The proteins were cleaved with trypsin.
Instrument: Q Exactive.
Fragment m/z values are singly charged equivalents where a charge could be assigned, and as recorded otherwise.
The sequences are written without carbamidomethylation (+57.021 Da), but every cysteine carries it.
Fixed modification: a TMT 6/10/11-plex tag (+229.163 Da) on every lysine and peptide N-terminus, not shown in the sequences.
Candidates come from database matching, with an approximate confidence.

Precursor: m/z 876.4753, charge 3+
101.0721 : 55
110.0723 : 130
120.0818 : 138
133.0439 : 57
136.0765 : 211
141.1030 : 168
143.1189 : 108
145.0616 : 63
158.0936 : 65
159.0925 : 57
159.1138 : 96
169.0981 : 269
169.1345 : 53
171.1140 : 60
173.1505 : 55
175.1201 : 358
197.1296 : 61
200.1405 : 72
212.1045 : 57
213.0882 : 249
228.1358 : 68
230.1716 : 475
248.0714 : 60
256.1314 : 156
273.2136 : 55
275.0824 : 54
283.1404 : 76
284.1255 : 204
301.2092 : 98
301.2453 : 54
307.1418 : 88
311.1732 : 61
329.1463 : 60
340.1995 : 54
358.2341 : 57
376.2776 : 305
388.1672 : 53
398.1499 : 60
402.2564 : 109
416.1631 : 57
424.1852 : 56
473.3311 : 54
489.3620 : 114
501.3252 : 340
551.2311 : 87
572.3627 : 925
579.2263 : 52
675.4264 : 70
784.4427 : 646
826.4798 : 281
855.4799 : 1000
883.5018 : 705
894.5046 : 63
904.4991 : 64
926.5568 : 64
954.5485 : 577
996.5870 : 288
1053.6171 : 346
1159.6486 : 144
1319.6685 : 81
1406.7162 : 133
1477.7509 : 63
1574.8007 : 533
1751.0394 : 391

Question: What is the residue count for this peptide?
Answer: 23 residues in total.

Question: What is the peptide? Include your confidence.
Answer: ATVAPDAVVPASCYIGPNVVIER (0.99)

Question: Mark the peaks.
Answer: 133.0439 immonium C(cam), 136.0765 immonium Y, 141.1030 internal AP-CO, 143.1189 internal VA-CO, 158.0936 y1-NH3, 169.0981 internal AP, 169.1345 internal VP-CO, 171.1140 internal VA, 175.1201 y1, 197.1296 internal VP, 212.1045 internal PN, 213.0882 internal PD, 230.1716 cleaved tag, 248.0714 internal SC, 256.1314 internal PAS, 273.2136 a1, 284.1255 internal APD, 301.2092 b1, 311.1732 internal PNV, 402.2564 b2, 416.1631 internal PASC, 473.3311 a3, 501.3252 b3, 572.3627 b4, 579.2263 internal PASCY, 784.4427 b6, 826.4798 y7, 855.4799 b7, 883.5018 y8, 926.5568 a8, 954.5485 b8, 996.5870 y9, 1053.6171 b9, 1159.6486 y10, 1406.7162 y12, 1477.7509 y13, 1574.8007 y14

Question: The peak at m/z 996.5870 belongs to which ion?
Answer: The peak at m/z 996.5870 is assigned to y9, which represents the last 9 residues (IGPNVVIER), charge 1+.

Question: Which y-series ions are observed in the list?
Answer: y1, y7, y8, y9, y10, y12, y13 and y14.

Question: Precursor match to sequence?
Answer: From the calculated m/z, 876.4737, an error of +1.9 ppm follows.